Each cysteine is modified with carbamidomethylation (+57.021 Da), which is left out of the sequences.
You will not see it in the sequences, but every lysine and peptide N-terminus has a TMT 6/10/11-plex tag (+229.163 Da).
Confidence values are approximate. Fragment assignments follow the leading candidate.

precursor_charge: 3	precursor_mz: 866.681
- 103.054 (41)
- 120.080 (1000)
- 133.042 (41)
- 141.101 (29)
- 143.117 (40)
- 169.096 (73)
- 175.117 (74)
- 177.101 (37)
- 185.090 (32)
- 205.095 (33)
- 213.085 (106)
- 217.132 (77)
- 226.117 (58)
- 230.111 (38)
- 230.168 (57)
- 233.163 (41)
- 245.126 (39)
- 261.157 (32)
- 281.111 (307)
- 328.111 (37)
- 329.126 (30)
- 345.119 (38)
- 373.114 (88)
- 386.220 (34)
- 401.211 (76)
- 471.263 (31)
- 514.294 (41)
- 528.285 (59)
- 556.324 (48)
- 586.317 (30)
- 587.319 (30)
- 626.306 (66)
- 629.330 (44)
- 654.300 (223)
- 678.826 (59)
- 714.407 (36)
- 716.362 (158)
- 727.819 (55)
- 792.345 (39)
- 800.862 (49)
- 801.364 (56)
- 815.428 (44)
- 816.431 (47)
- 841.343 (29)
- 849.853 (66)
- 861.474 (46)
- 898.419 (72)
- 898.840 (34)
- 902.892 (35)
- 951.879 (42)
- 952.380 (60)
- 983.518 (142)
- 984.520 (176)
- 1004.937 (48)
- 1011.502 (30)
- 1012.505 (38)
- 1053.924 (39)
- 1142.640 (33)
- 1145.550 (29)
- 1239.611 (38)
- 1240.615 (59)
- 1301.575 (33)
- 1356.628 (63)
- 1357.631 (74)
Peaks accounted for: y2 +FD 281.11; b4 1012.51; b9^2 841.34; b10^2 +D 898.84; b8-H3PO4^2 727.82; b9-H3PO4^2 792.35; b10-H3PO4^2 849.85; b12-H3PO4^2 951.88; b14-H3PO4^2 1053.92; a4 984.52; imm F 120.08; intact tag 230.17; b12-H3PO4^2+i 952.38
Interpretation: KEES(ph)EES(ph)DEDM(ox)GFGLFD - 0.90
Modified residues: phosphorylation on S4, phosphorylation on S7 and oxidation on M11 | Monoisotopic mass: 2597.0211 Da | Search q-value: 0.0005 | Precursor neutral mass: 2597.021 Da | Order taken from the database: K1-S4, E5-E9, M11-L15, F16-D17

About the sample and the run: This one is from Danio rerio. Sample details: material: liver; extract: IMAC phosphopeptide enrichment; tmt mix: wild type and elovl6 knockout livers. The peptides come from proteins digested with trypsin. Measured on Q Exactive Plus (HCD).